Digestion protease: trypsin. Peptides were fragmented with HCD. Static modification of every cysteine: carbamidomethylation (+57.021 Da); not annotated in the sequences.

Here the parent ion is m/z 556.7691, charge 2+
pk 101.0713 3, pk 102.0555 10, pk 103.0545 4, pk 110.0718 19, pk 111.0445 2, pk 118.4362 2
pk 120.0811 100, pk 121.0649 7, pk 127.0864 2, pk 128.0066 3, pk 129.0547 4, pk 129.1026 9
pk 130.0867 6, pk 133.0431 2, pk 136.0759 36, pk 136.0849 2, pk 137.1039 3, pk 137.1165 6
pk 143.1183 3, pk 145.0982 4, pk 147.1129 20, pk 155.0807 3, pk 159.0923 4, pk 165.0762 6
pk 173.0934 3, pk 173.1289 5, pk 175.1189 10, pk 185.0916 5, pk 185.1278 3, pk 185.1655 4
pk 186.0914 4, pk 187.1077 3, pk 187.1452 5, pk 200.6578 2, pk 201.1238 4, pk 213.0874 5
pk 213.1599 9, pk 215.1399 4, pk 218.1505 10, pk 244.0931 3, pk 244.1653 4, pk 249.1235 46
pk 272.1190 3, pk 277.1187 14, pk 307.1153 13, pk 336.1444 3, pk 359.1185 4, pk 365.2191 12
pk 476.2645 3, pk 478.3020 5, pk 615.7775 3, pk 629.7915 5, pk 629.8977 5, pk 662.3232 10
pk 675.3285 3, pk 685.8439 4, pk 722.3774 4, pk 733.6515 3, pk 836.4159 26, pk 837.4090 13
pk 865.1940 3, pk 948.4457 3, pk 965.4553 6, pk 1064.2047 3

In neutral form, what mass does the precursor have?
1111.524 Da = 2 × (m/z − 1.00728).

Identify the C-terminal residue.
The residue is lysine (K).

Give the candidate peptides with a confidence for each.
FENN[Deamidated]ELFAK
Confidence in the match: 95%
Other contenders: FEN[Deamidated]NELFAK (5%)
The fragments leave the site open.

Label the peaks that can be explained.
ion	m/z
imm F	120.0811
a2	249.1235
y7	836.4159
y1	147.1129
b2	277.1187
y3	365.2191
y2	218.1505
imm E	102.0555
y1-18	129.1026
y8	965.4553
y1-17	130.0867
y4	478.3020
y2-17	201.1238
internal ENN[Deamidated]	359.1185
y6	722.3774
internal EN	244.0931

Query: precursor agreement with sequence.
m/z (calc) = 556.7666; error = +4.5 ppm.

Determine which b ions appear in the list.
b2.